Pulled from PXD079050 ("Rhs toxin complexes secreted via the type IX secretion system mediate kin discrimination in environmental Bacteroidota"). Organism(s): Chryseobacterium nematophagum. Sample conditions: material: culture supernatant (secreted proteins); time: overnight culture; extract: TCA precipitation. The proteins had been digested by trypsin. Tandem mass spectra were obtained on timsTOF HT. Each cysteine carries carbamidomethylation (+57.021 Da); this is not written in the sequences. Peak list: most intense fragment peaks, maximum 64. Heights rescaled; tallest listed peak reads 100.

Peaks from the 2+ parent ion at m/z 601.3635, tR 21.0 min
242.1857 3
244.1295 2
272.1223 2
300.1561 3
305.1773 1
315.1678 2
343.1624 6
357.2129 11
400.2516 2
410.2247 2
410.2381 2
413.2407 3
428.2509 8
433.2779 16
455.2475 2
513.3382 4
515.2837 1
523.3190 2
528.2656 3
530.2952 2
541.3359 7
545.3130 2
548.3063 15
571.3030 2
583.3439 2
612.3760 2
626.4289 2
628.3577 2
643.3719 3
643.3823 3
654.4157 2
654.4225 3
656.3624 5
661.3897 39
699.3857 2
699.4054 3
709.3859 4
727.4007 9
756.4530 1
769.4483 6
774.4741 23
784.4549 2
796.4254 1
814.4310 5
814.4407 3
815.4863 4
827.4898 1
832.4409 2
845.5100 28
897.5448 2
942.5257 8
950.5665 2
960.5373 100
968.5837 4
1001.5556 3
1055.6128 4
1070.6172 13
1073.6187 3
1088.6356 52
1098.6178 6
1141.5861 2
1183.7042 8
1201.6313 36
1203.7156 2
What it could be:
1) LKDAILDKASK (99%)
Formula: C53H96N14O17; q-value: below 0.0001; Precursor neutral mass: 1200.712 Da
Fragment assignments:
242.1857 3 b2
244.1295 2 int(KD)
272.1223 2 ?
300.1561 3 int(DAI)
305.1773 1 ?
315.1678 2 int(KDA)
343.1624 6 ?
357.2129 11 b3
400.2516 2 ?
410.2247 2 ?
410.2381 2 b4-H2O
413.2407 3 int(DAIL)
428.2509 8 b4
433.2779 16 y4
455.2475 2 ?
513.3382 4 a5
515.2837 1 ?
523.3190 2 b5-H2O
528.2656 3 ?
530.2952 2 y5-H2O
541.3359 7 b5
545.3130 2 ?
548.3063 15 y5
571.3030 2 ?
583.3439 2 ?
612.3760 2 ?
626.4289 2 a6
628.3577 2 ?
643.3719 3 ?
643.3823 3 y6-H2O
654.4157 2 b6
654.4225 3 ?
656.3624 5 ?
661.3897 39 y6
699.3857 2 ?
699.4054 3 ?
709.3859 4 ?
727.4007 9 ?
756.4530 1 ?
769.4483 6 b7
774.4741 23 y7
784.4549 2 ?
796.4254 1 ?
814.4310 5 ?
814.4407 3 ?
815.4863 4 ?
827.4898 1 ?
832.4409 2 ?
845.5100 28 y8
897.5448 2 b8
942.5257 8 y9-H2O
950.5665 2 b9-H2O
960.5373 100 y9
968.5837 4 b9
1001.5556 3 ?
1055.6128 4 b10
1070.6172 13 y10-H2O
1073.6187 3 ?
1088.6356 52 y10
1098.6178 6 ?
1141.5861 2 ?
1183.7042 8 ?
1201.6313 36 ?
1203.7156 2 ?